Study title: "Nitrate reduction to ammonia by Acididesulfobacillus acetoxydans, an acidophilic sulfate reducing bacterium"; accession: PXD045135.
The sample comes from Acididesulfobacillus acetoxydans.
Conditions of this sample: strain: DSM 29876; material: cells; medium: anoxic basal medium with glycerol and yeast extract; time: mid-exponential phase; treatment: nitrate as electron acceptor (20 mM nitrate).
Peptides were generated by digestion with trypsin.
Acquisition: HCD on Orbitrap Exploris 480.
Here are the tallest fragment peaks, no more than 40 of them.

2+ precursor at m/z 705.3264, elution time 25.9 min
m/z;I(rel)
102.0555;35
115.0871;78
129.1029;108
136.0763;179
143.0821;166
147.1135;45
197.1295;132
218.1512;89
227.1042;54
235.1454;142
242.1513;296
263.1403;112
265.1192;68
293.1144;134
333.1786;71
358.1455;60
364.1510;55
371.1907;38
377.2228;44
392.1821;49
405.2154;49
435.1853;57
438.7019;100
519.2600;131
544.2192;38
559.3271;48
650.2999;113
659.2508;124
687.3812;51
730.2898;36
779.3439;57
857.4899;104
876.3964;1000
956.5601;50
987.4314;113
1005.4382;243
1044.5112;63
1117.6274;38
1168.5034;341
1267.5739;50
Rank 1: AAVYEPEMWDAK [firm]
PTMs: none
Theoretical neutral mass: 1408.6333 Da
Precursor mass error: +3.5 ppm
Share of listed intensity explained: 86%
Bonds covered: 10 of 11
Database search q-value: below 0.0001
Protein match: Electron transfer flavoprotein small subunit (DEACI_2541, A0A8S0WZA0)
Residues the ladder does not order: none
Fragment annotation: immonium E (102.0555); a2 (115.0871); y1-H2O (129.1029); immonium Y (136.0763); b2 (143.0821); y1 (147.1135); y2 (218.1512); internal-EP (227.1042); internal-VY-CO (235.1454); b3 (242.1513); internal-VY (263.1403); internal-YE-CO (265.1192); internal-YE (293.1144); y3 (333.1786); internal-PEM (358.1455); a4 (377.2228); internal-VYE (392.1821); b4 (405.2154); y7^2 (438.7019); y4 (519.2600); y5 (650.2999); internal-PEMWD (659.2508); internal-PEMWDA (730.2898); y6 (779.3439); y7 (876.3964); y8-H2O (987.4314); y8 (1005.4382); y9 (1168.5034); y10 (1267.5739)